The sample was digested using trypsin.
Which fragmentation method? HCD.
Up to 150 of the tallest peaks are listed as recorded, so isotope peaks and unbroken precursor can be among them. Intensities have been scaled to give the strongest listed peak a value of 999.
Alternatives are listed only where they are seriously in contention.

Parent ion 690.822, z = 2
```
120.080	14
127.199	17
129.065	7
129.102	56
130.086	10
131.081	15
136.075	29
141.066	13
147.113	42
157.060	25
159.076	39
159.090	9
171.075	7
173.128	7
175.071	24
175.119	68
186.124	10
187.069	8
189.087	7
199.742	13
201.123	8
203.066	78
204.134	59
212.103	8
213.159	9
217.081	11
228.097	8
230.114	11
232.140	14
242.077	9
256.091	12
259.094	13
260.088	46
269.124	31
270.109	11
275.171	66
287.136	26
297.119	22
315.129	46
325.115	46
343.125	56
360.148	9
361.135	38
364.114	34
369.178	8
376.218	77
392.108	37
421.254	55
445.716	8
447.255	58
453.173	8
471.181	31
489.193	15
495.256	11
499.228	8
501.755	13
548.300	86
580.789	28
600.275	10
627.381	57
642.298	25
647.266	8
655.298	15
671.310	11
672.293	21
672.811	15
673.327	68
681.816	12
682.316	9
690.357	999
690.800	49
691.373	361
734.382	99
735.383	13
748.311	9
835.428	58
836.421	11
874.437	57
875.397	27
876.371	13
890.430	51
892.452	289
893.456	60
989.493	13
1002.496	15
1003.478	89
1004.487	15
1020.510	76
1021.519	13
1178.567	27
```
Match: SDGTQGTWTATAGK
How sure: 0.99
Intensity explained: 43%
Bond coverage: 12 of 13
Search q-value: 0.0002
Precursor neutral mass: 1379.629 Da
Fragment annotation: [(129.065, "AG internal"), (129.102, "y1-H2O"), (130.086, "y1-NH3"), (131.081, "GT-CO internal"), (141.066, "GT-H2O internal"), (147.113, "y1"), (159.076, "GT internal"), (159.090, "imm(W)"), (175.071, "a2"), (186.124, "y2-H2O"), (203.066, "b2"), (204.134, "y2"), (212.103, "TQ-H2O internal"), (230.114, "TQ internal"), (242.077, "b3-H2O"), (260.088, "b3"), (269.124, "GTQ-H2O internal"), (275.171, "y3"), (287.136, "GTQ internal"), (343.125, "b4-H2O"), (361.135, "b4"), (376.218, "y4"), (447.255, "y5"), (471.181, "b5-H2O"), (489.193, "b5"), (501.755, "y10-H2O²⁺"), (548.300, "y6"), (580.789, "y12-H2O²⁺"), (647.266, "b7"), (681.816, "parent-H2O²⁺"), (682.316, "parent-H2O²⁺ iso1"), (734.382, "y7"), (735.383, "y7 iso1"), (835.428, "y8"), (874.437, "y9-H2O"), (892.452, "y9"), (893.456, "y9 iso1"), (1002.496, "y10-H2O"), (1003.478, "y10-NH3"), (1004.487, "y10-NH3 iso1"), (1020.510, "y10"), (1021.519, "y10 iso1")]